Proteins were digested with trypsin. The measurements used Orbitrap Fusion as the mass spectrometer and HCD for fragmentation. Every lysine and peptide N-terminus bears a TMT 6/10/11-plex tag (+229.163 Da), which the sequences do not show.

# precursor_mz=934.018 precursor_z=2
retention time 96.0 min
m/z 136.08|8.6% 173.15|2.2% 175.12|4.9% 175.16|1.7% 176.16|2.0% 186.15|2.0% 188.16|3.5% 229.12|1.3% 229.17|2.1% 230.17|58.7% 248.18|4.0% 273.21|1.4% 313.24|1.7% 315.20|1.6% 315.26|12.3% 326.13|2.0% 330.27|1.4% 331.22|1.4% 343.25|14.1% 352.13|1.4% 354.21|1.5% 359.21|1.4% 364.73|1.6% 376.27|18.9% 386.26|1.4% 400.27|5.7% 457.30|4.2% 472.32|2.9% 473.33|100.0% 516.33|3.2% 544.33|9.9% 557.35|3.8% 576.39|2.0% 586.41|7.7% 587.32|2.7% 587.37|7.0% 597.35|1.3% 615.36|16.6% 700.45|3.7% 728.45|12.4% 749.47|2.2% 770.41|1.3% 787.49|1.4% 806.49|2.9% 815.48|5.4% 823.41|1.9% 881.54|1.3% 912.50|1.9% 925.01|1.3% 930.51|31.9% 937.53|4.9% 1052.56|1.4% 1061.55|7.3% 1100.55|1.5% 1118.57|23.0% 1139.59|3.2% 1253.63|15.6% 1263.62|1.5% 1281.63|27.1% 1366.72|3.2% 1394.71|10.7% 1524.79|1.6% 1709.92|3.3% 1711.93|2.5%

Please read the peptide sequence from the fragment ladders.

Precursor at m/z 934.018 and 2+, hence neutral mass 1866.021 Da.

Here is the y series, read from the C-terminus and starting from water plus a proton (19.018):
y1 376.27: +357.25 = K(+229.16)
y2 473.33: +97.06 = P
y3 586.41: +113.08 = L/I
y4 749.47: +163.06 = Y
y5 806.49: +57.02 = G
y6 937.53: +131.04 = M
y7 1052.56: +115.03 = D
y8 1139.59: +87.03 = S
y? 1524.79: +385.20 = an unassigned stretch
From: last y ion; to: whole peptide (MH+); difference: 342.24 = L/I with the terminal +229.16

b ladder (N-terminus first), start = proton (1.007):
b1 343.25: +342.24 = L/I with the terminal +229.16
b2 400.27: +57.02 = G
b3 457.30: +57.03 = G
b4 544.33: +87.03 = S
b5 615.36: +71.03 = A
b6 728.45: +113.09 = L/I
b7 815.48: +87.03 = S
b8 930.51: +115.03 = D
b9 1061.55: +131.04 = M
b10 1118.57: +57.02 = G
b11 1281.63: +163.06 = Y
b12 1394.71: +113.08 = L/I
From: last b ion; to: whole peptide (MH+ - H2O); difference: 454.31 = a gap consistent with K(+229.16) + P

Matched to IGGSALSDMGYIPK, 1866.033 Da calc. Telling L from I takes more than these masses.

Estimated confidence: near certain, 99%
Fragment annotation:
imm. Y: 136.08
intact tag: 230.17
a1+: 315.26
b1+: 343.25
int. MGY: 352.13
y1+: 376.27
b2+: 400.27
b3+: 457.30
y2+: 473.33
a4+: 516.33
b4+: 544.33
y3+: 586.41
a5+: 587.37
b5-H2O+: 597.35
b5+: 615.36
a6+: 700.45
b6+: 728.45
y4+: 749.47
a7+: 787.49
y5+: 806.49
b7+: 815.48
b8-H2O+: 912.50
parent-H2O++: 925.01
b8+: 930.51
y6+: 937.53
y7+: 1052.56
b9+: 1061.55
b10-H2O+: 1100.55
b10+: 1118.57
y8+: 1139.59
a11+: 1253.63
b11-H2O+: 1263.62
b11+: 1281.63
a12+: 1366.72
b12+: 1394.71
y13+: 1524.79